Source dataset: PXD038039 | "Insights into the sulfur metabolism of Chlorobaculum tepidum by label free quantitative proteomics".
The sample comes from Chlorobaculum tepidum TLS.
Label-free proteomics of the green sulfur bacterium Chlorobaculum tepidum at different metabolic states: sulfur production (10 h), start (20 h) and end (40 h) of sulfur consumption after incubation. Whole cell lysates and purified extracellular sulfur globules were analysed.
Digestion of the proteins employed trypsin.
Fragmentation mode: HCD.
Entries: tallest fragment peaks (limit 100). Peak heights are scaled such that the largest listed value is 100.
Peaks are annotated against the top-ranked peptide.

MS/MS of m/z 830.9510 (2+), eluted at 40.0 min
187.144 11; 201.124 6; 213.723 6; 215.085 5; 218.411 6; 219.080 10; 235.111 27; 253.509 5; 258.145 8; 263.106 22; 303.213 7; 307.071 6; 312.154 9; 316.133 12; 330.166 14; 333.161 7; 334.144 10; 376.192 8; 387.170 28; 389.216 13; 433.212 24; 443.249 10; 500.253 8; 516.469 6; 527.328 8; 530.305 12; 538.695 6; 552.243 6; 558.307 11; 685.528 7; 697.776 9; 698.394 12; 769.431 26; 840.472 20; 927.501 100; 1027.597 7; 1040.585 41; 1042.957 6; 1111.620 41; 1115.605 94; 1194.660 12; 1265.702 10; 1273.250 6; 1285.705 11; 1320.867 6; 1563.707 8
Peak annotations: 235.111 (a2), 258.145 (int(SGI)), 263.106 (b2), 303.213 (y2), 312.154 (int(TEV-H2O)), 330.166 (int(TEV)), 376.192 (b3), 433.212 (b4), 443.249 (int(ITEV)), 558.307 (y10^2), 1115.605 (y10), 1285.705 (y12)
Leading candidate: M[Dioxidation]VIGIPSGITEVEKR
Assignment confidence: weak, 40%
Lower-ranked matches: n/a
Observed mass: 1659.887 Da